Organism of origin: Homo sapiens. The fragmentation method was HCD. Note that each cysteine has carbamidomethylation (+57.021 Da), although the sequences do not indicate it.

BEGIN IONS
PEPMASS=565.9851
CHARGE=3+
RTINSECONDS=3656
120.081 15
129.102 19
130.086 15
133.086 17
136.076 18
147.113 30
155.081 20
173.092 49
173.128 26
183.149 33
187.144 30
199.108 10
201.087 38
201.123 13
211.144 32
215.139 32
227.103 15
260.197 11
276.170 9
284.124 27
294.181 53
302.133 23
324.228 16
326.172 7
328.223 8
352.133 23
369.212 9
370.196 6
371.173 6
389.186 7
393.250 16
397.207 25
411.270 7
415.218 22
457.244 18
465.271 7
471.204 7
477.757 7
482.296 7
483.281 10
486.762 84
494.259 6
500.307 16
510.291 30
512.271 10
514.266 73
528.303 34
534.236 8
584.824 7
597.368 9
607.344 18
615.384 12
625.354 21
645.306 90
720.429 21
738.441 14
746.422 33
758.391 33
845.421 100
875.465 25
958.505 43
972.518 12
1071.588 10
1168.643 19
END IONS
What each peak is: 147.113: y1+ +K | 294.181: y2+ +F | 457.244: y3+ +Y | 514.266: y4+ +G | 645.306: y5+ +M | 758.391: y6+ +L | 845.421: y7+ +S | 958.505: y8+ +L | 1071.588: y9+ +L | 1168.643: y10+ +P | 584.824: y10++ | 201.087: b2+ +AE | 302.133: b3+ +T | 415.218: b4+ +L | 528.303: b5+ +L | 625.354: b6+ +P | 738.441: b7+ +L | 129.102: y1-H2O+ | 130.086: y1-NH3+ | 276.170: y2-H2O+ | 284.124: b3-H2O+ | 397.207: b4-H2O+ | 510.291: b5-H2O+ | 607.344: b6-H2O+ | 720.429: b7-H2O+ | 173.092: a2+ | 500.307: a5+ | 173.128: int LS-CO | 183.149: int LP-CO | 187.144: int TL-CO | 201.123: int LS | 211.144: int LP | 215.139: int TL | 324.228: int LLP | 328.223: int TLL | 352.133: int MGY | 389.186: int SLMG | 120.081: F immonium | 136.076: Y immonium
First choice: AETLLPLLSLMGYFK (99%)
Modified residues: none | Explained intensity: 75% | Protein match: Multiple inositol polyphosphate phosphatase 1 (MINPP1, Q9UNW1) | Position in protein: 371-385 | Protein's organism: Homo sapiens
Another precursor seems to contribute: TGPEMQNILK, charge 2, m/z 565.80; its peaks: 260.197: y2+ | 615.384: y5+ | 746.422: y6+ | 875.465: y7+ | 972.518: y8+